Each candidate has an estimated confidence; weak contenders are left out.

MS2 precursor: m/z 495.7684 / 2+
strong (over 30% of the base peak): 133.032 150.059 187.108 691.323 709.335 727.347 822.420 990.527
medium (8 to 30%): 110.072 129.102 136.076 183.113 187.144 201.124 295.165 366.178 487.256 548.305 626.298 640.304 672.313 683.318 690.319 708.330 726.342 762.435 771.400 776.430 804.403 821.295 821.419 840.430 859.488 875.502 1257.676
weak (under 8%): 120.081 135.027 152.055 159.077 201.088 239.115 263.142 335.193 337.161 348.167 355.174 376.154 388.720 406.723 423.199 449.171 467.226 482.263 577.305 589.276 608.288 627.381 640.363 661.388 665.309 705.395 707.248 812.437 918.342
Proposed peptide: DVAKKLGEM (0.90)
Modified residues: none
Elemental formula: C42H75N11O14S
Monoisotopic mass: 989.5216 Da
Share of listed intensity explained: 25%
Bonds covered: 5 of 8
Observed mass: 989.522 Da
Order taken from the database: K5-E8
Fragment assignments: 150.059 -> y1 +M, 577.305 -> y5, 705.395 -> y6 +K, 776.430 -> y7 +A, 388.720 -> y7²⁺, 875.502 -> y8 +V, 187.108 -> a2, 487.256 -> precursor-NH3²⁺, 990.527 -> precursor

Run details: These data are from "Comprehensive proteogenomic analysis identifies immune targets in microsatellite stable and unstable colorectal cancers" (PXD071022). The sample was taken from Homo sapiens. Experimental condition: material: primary tumor tissue (colon); clinical group: colorectal adenocarcinoma; extract: HLA class I peptides (W6/32 immunoprecipitation). Keep in mind that nobody digested this sample with a protease before measuring it. The peptides were measured on Orbitrap Ascend.